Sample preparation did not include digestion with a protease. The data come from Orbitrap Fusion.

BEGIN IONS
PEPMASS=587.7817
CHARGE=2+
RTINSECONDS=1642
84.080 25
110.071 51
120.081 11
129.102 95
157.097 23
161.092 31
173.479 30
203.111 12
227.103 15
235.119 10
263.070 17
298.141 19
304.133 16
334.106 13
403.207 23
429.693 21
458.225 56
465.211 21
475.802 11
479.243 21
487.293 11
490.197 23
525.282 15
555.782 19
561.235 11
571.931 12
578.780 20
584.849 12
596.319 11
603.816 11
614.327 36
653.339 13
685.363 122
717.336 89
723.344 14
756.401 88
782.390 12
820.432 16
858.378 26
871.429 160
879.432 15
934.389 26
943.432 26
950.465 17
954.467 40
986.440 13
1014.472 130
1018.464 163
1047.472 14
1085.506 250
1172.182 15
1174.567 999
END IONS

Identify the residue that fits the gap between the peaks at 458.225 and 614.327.
The peaks are 156.102 apart, matching arginine (R) with residue mass 156.101.

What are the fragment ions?
m/z 161.092: y2
m/z 458.225: y5
m/z 614.327: y6
m/z 685.363: y7
m/z 756.401: y8
m/z 871.429: y9
m/z 1018.464: y10
m/z 157.097: b2
m/z 304.133: b3
m/z 490.197: b5
m/z 561.235: b6
m/z 717.336: b7
m/z 943.432: b9
m/z 1014.472: b10
m/z 1085.506: b11
m/z 596.319: y6-H2O
m/z 954.467: y10-CH4SO
m/z 653.339: b7-CH4SO
m/z 879.432: b9-CH4SO
m/z 950.465: b10-CH4SO
m/z 129.102: a2
m/z 555.782: prec-CH4SO++
m/z 578.780: prec-H2O++
m/z 227.103: internal PE
m/z 263.070: internal M[Oxidation]D
m/z 298.141: internal PEA
m/z 334.106: internal M[Oxidation]DA

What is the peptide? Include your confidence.
GVM[Oxidation]DAARPEAAA
ID confidence: secure

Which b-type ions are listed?
b2, b3, b5, b6, b7, b9, b10 and b11.

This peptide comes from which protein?
Cdc42 effector protein 5 (CDC42EP5, Q6NZY7), residues 105 to 116.

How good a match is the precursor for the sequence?
From the calculated m/z, 587.7797, an error of +3.4 ppm follows.